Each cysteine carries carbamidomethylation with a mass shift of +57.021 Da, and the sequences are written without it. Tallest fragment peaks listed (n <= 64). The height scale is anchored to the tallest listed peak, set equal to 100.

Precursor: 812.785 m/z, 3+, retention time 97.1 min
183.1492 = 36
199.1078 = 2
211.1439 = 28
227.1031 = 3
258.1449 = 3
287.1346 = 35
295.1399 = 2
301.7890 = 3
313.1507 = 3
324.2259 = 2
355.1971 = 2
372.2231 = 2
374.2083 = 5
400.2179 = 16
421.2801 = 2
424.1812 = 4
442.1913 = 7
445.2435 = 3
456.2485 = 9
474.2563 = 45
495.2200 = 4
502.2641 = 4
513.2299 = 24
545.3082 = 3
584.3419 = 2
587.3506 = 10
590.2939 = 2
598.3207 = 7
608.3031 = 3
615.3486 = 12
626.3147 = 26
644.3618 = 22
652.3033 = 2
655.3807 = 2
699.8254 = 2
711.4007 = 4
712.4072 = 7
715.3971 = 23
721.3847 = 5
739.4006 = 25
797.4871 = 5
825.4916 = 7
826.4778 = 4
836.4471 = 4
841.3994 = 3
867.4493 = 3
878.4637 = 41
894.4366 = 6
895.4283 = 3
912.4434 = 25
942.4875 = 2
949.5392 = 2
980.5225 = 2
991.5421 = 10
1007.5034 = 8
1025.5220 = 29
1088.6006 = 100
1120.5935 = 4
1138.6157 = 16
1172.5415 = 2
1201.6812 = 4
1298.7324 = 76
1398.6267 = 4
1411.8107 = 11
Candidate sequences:
1. SAQLPAGSEAILPLPLYAGLPTEK [0.99]
Modifications: none
Intensity explained: 81%
Bond coverage: 13 of 23
Neutral mass: 2435.333 Da
Order not shown by the fragments: S1-Q3, P5-E9, G19-L20, P21-K24
Assignments: 474.2563 (y_4); 644.3618 (y_6); 715.3971 (y_7); 878.4637 (y_8); 991.5421 (y_9); 1088.6006 (y_10); 1201.6812 (y_11); 1298.7324 (y_12); 1411.8107 (y_13); 287.1346 (b_3); 400.2179 (b_4); 841.3994 (b_9); 912.4434 (b_10); 1025.5220 (b_11); 1138.6157 (b_12); 258.1449 (y_2-18); 456.2485 (y_4-18); 608.3031 (b_7-17); 894.4366 (b_10-18); 895.4283 (b_10-17); 1007.5034 (b_11-18); 1120.5935 (b_12-18); 372.2231 (a_4); 183.1492 (internal-LP-28); 199.1078 (internal-PT); 211.1439 (internal-LP); 313.1507 (internal-PAGS); 324.2259 (internal-ILP); 374.2083 (internal-PLY); 421.2801 (internal-LPLP); 442.1913 (internal-PAGSE); 445.2435 (internal-PLYA); 502.2641 (internal-PLYAG); 513.2299 (internal-PAGSEA); 584.3419 (internal-PLPLY); 615.3486 (internal-PLYAGL); 655.3807 (internal-PLPLYA)

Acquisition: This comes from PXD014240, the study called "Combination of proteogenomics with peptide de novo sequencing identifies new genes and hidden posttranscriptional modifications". Sample species: Sordaria macrospora. enzyme=trypsin.